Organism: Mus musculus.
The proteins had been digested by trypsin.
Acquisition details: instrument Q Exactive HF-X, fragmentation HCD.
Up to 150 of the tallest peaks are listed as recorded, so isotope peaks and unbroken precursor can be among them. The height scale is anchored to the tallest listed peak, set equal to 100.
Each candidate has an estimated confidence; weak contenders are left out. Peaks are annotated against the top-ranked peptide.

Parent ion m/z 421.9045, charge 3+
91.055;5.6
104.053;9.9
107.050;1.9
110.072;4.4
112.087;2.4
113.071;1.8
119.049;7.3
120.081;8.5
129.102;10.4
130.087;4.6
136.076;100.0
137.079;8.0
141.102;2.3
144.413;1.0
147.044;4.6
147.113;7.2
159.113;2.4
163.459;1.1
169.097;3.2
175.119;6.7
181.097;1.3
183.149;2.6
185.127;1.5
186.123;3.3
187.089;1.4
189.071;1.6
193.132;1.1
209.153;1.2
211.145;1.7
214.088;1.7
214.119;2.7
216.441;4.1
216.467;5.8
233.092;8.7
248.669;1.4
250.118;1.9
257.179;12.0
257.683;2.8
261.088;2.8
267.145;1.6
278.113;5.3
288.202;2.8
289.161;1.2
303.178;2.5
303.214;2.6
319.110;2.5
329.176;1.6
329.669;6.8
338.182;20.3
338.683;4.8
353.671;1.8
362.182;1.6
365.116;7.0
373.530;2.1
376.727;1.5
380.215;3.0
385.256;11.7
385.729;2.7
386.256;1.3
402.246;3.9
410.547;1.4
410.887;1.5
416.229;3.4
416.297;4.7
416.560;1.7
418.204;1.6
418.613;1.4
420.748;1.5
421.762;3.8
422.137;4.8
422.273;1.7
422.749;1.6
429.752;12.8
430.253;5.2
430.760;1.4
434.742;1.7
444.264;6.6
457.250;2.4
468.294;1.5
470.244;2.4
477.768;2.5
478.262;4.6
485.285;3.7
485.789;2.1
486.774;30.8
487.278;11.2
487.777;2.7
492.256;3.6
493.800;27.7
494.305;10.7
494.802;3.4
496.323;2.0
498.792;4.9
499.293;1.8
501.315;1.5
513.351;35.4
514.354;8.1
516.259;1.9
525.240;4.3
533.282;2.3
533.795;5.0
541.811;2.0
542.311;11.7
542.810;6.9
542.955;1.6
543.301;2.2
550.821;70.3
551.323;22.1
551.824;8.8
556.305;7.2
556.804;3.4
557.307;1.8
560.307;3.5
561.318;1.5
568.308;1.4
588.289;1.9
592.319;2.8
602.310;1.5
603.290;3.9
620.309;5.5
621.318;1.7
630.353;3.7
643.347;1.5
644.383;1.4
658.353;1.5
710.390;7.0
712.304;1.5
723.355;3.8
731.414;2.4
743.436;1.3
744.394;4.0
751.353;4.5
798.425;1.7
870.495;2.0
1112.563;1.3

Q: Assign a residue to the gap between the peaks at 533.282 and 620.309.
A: The match is serine (S): gap 87.027, residue mass 87.032.

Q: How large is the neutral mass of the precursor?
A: It comes to 1262.692 Da, via (m/z − 1.00728) × 3.

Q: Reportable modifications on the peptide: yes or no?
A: Negative.

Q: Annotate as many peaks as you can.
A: 136.076 (immonium Y), 550.821 (y_9++), 513.351 (y_4+), 493.800 (y_8++), 551.323 (y_9++ 13C), 257.179 (y_4++), 542.311 (y_9-NH3++), 494.305 (y_8++ 13C), 129.102 (y_1-H2O+), 104.053 (immonium M), 551.824 (y_9++ 13C2), 514.354 (y_4+ 13C), 137.079 (immonium Y 13C), 147.113 (y_1+), 542.810 (y_9-NH3++ 13C), 444.264 (y_7++), 620.309 (b_5+), 278.113 (b_2+), 416.297 (y_3+), 130.087 (y_1-NH3+), 751.353 (b_6+), 603.290 (b_5-NH3+), 723.355 (a_6+), 485.285 (y_8-NH3++), 416.229 (precursor-NH3+++), 494.802 (y_8++ 13C2), 186.123 (internal NV-CO), 261.088 (b_2-NH3+), 257.683 (y_4++ 13C), 592.319 (a_5+), 214.119 (internal NV), 183.149 (internal PI-CO), 303.214 (y_2+), 731.414 (y_6+), 457.250 (internal NVRS), 112.087 (immonium R-NH3), 533.282 (b_4+), 485.789 (y_8-NH3++ 13C), 496.323 (y_4-NH3+), 870.495 (y_7-NH3+), 541.811 (y_9-H2O++), 250.118 (a_2+), 516.259 (b_4-NH3+), 211.145 (internal PI), 621.318 (b_5+ 13C), 416.560 (precursor-NH3+++ 13C), 267.145 (b_4++), 602.310 (b_5-H2O+), 644.383 (y_5+), 248.669 (y_4-NH3++)

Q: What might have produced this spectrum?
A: YNVRSMPIRK
Certainty: 99%

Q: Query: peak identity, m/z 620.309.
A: m/z 620.309 is identified as b_5+, representing the first 5 residues (YNVRS), charge 1+.

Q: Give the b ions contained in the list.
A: b2, b4, b5 and b6.